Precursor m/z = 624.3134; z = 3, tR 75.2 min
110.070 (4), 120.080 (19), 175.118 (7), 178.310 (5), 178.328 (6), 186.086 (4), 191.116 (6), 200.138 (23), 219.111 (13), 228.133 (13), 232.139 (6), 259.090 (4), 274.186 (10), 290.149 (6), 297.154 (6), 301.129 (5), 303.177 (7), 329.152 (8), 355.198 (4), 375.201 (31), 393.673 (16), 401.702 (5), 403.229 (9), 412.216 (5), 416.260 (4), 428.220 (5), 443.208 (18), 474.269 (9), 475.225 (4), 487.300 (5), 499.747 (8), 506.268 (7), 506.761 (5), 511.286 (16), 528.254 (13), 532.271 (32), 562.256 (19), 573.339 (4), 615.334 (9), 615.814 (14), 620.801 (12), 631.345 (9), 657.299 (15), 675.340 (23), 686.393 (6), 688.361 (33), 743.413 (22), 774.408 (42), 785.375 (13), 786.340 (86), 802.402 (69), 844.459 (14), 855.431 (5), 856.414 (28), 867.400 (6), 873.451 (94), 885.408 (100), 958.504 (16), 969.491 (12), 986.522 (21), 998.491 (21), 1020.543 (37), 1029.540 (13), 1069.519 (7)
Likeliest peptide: HYNIEEVIANGVEEVR [99%]
PTMs: none | Elemental formula: C81H127N23O28 | Theoretical neutral mass: 1869.9221 Da | Intensity explained: 57% | Backbone bonds with an ion: 13 of 15 | Observed mass: 1869.918 Da | Order not shown by the fragments: H1-Y2, N3-I4
Ions assigned:
110.070 4 immonium H
120.080 19 unknown
175.118 7 y1
178.310 5 unknown
178.328 6 unknown
186.086 4 internal AN
191.116 6 unknown
200.138 23 internal NI-CO
219.111 13 unknown
228.133 13 internal NI
232.139 6 unknown
259.090 4 internal EE
274.186 10 y2
290.149 6 unknown
297.154 6 unknown
301.129 5 b2
303.177 7 unknown
329.152 8 b5^2+
355.198 4 unknown
375.201 31 unknown
393.673 16 b6^2+
401.702 5 y7^2+
403.229 9 y3
412.216 5 unknown
416.260 4 unknown
428.220 5 y8-H2O^2+
443.208 18 b7^2+
474.269 9 unknown
475.225 4 unknown
487.300 5 unknown
499.747 8 b8^2+
506.268 7 unknown
506.761 5 unknown
511.286 16 unknown
528.254 13 b4
532.271 32 y4
562.256 19 unknown
573.339 4 unknown
615.334 9 unknown
615.814 14 unknown
620.801 12 b11^2+
631.345 9 y5
657.299 15 b5
675.340 23 unknown
686.393 6 unknown
688.361 33 y6
743.413 22 unknown
774.408 42 unknown
785.375 13 y7-NH3
786.340 86 b6
802.402 69 y7
844.459 14 unknown
855.431 5 y8-H2O
856.414 28 y8-NH3
867.400 6 b7-H2O
873.451 94 unknown
885.408 100 b7
958.504 16 unknown
969.491 12 y9-NH3
986.522 21 y9
998.491 21 b8
1020.543 37 unknown
1029.540 13 unknown
1069.519 7 b9

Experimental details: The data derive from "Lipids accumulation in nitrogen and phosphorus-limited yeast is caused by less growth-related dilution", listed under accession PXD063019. Species listed for the study: Yarrowia lipolytica and Rhodotorula toruloides. Conditions of this sample: strain: IFO0880; material: cells; method: label-free data-dependent acquisition, Orbitrap Fusion Lumos. Cleaved with trypsin. Tandem mass spectra were obtained by HCD.